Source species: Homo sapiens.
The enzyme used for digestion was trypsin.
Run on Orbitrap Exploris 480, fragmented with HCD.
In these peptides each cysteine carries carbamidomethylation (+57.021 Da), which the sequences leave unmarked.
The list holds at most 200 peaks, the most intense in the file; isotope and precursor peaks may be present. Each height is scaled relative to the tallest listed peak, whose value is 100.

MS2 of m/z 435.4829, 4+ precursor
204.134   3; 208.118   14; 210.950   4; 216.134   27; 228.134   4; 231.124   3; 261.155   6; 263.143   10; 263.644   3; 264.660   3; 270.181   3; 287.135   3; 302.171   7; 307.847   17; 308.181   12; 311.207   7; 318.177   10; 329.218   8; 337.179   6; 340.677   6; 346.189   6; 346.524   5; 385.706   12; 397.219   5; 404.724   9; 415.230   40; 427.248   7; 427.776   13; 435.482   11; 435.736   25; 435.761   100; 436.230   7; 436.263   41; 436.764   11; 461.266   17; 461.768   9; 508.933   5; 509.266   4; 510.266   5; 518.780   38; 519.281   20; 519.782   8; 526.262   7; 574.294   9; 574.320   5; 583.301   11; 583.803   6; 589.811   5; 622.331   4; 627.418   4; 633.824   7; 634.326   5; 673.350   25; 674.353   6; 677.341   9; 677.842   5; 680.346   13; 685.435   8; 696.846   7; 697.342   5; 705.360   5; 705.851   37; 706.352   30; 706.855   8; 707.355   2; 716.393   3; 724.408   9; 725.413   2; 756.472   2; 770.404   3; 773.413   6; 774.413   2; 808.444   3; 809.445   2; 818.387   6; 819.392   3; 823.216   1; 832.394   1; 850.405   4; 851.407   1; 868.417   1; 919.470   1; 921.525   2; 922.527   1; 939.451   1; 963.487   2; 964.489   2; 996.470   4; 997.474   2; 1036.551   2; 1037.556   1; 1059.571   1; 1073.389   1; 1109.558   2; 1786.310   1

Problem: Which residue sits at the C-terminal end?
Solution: K = lysine.

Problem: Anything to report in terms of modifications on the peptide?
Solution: Affirmative: deamidation on N8.

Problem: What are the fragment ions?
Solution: 204.134 = y2 | 208.118 = y5++ | 216.134 = b2 | 228.134 = b5-H2O++ | 261.155 = y3 | 307.847 = y9+++ | 308.181 = y9+++ 13C | 311.207 = b3-H2O | 318.177 = y4 | 329.218 = b3 | 340.677 = y7++ | 346.189 = y10+++ | 346.524 = y10+++ 13C | 404.724 = y8++ | 415.230 = y5 | 435.482 = precursor++++ | 461.266 = y9++ | 461.768 = y9++ 13C | 510.266 = y10-NH3++ | 518.780 = y10++ | 519.281 = y10++ 13C | 519.782 = y10++ 13C2 | 526.262 = y6-NH3 | 574.294 = y11-H2O++ | 574.320 = b6 | 583.301 = y11++ | 583.803 = y11++ 13C | 589.811 = b11-H2O++ | 633.824 = y12++ | 634.326 = y12++ 13C | 677.341 = y13++ | 677.842 = y13++ 13C | 680.346 = y7 | 696.846 = y14-H2O++ | 697.342 = y14-H2O++ 13C | 705.851 = y14++ | 706.352 = y14++ 13C | 706.855 = y14++ 13C2 | 707.355 = y14++ 13C3 | 808.444 = y8 | 809.445 = y8 13C | 818.387 = b8 | 819.392 = b8 13C | 921.525 = y9 | 922.527 = y9 13C | 1036.551 = y10 | 1037.556 = y10 13C | 1059.571 = b10

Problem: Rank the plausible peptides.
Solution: SKIGSTEN[Deamidated]LKHQPGGGK 0.99

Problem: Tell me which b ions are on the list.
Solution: b2, b3, b6, b8 and b10.